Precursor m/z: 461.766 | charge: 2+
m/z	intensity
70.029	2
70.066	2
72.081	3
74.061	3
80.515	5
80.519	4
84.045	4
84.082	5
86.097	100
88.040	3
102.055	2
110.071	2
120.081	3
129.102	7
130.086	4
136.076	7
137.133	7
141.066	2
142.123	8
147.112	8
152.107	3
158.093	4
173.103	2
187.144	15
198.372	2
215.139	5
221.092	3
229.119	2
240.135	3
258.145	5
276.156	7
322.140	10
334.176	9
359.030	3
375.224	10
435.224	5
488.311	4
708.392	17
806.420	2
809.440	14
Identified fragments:
  147.112 y1 +K
  276.156 y2 +E
  375.224 y3 +V
  488.311 y4 +L
  708.392 y6 +GY
  809.440 y7 +T
  215.139 b2 +IT
  435.224 b4 +GY
  129.102 y1-18
  130.086 y1-17
  258.145 y2-18
  187.144 a2
  221.092 int GY
  229.119 int VE
  322.140 int TGY
  334.176 int GYL
  72.081 imm V
  74.061 imm T
  84.045 imm E-18
  84.082 imm K-17
  86.097 imm L/I
  102.055 imm E
  136.076 imm Y
Top hit: ITGYLVEK
Match probability: 50%
Not ruled out: ITGYIVEK, 50%

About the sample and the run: The material is from Schistosoma mansoni. The sample: material: esophageal fragment; time: adult, 45 days after mouse infection. Enzyme: trypsin.